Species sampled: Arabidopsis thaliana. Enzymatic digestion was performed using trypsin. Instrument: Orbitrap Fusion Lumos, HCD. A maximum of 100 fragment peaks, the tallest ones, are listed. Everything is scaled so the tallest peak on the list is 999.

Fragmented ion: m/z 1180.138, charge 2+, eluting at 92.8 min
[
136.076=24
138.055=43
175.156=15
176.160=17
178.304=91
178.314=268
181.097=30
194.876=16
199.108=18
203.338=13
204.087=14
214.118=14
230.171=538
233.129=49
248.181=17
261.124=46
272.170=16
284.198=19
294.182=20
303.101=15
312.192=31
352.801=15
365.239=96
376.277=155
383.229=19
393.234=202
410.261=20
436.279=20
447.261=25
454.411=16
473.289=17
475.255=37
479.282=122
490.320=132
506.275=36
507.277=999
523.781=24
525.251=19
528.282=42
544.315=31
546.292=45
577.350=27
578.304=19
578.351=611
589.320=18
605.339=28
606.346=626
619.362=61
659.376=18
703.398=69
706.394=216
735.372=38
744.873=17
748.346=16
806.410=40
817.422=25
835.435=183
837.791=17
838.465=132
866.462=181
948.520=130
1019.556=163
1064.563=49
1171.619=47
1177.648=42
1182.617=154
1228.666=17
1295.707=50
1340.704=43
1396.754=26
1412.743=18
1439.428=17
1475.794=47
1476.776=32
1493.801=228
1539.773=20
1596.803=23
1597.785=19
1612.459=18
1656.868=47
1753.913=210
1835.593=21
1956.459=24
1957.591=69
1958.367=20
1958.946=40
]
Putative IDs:
1) [TMT6plex]-YNVPYPTLYAIESENK[TMT6plex] (99%)
Modified residues: a TMT 6/10/11-plex tag on the N-terminus and a TMT 6/10/11-plex tag on K16
Explained intensity: 82%
Cleavages seen: 15 of 15
Observed mass: 2358.261 Da
Fragment matches:
136.076  immonium Y
181.097  internal PT-H2O
199.108  internal PT
214.118  internal NV
230.171  tag ion
233.129  internal PY-CO
261.124  internal PY
294.182  internal PTL-H2O
312.192  internal PTL
365.239  a1
376.277  y1
393.234  b1
473.289  y2-NH3
475.255  internal YPTL
479.282  a2
490.320  y2
507.277  b2
546.292  internal PTLYA
578.351  a3
589.320  b3-NH3
606.346  b3
619.362  y3
659.376  internal PTLYAI
703.398  b4
706.394  y4
735.372  internal PYPTLY
817.422  y5-H2O
835.435  y5
838.465  a5
866.462  b5
948.520  y6
1019.556  y7
1064.563  b7
1171.619  prec-NH3^2
1177.648  b8
1182.617  y8
1295.707  y9
1340.704  b9
1396.754  y10
1475.794  y11-H2O
1476.776  y11-NH3
1493.801  y11
1656.868  y12
1753.913  y13